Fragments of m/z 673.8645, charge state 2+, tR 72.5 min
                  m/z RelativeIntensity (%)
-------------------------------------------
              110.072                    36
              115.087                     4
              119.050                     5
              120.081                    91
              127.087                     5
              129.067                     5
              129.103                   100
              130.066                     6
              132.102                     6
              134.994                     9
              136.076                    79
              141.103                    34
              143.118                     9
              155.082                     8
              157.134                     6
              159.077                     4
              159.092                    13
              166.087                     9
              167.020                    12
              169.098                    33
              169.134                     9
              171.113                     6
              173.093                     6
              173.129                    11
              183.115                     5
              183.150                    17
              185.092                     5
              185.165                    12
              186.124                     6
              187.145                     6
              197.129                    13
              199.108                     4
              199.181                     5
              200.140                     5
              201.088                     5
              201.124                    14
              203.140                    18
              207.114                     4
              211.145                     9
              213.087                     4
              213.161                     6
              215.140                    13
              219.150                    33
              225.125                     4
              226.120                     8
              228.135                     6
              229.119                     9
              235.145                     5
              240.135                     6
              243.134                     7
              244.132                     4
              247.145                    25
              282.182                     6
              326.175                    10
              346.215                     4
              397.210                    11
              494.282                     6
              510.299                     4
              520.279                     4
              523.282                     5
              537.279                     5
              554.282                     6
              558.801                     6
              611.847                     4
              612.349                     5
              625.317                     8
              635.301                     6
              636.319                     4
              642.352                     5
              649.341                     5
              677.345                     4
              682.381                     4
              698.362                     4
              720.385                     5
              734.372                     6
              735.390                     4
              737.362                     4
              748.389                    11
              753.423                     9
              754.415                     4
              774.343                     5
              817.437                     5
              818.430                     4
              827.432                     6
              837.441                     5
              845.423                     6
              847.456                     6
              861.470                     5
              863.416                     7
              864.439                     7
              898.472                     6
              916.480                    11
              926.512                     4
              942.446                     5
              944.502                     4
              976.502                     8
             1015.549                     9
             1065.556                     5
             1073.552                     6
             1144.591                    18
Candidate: APLDLDKYVEIA
Chance of being right: 0.99
Theoretical neutral mass: 1345.7129 Da | Share of listed intensity explained: 26% | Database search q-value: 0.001 | Protein: Serine/threonine-protein phosphatase 6 catalytic subunit (PPP6C, O00743) | Organism: Homo sapiens | Residues whose order the peaks leave open: A1-P2, I11-A12
Explained peaks:
imm. Y	136.076
a2	141.103
b2	169.098
y2	203.140
b3	282.182
PLD internal	326.175
b4	397.210
b5	510.299
LDKY internal	520.279
PLDLD internal	554.282
b6	625.317
PLDLDK internal	682.381
b7	753.423
y7	837.441
b8-H2O	898.472
b8	916.480
b9	1015.549
y9	1065.556
b10	1144.591

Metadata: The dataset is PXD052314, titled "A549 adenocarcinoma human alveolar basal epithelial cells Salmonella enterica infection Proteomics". Organisms in this study: Escherichia coli and Homo sapiens. Experimental condition: strain: A549; material: cells. The peptides under study were measured in the absence of a protease digestion step. Spectra were recorded on Orbitrap Exploris 480 using HCD fragmentation.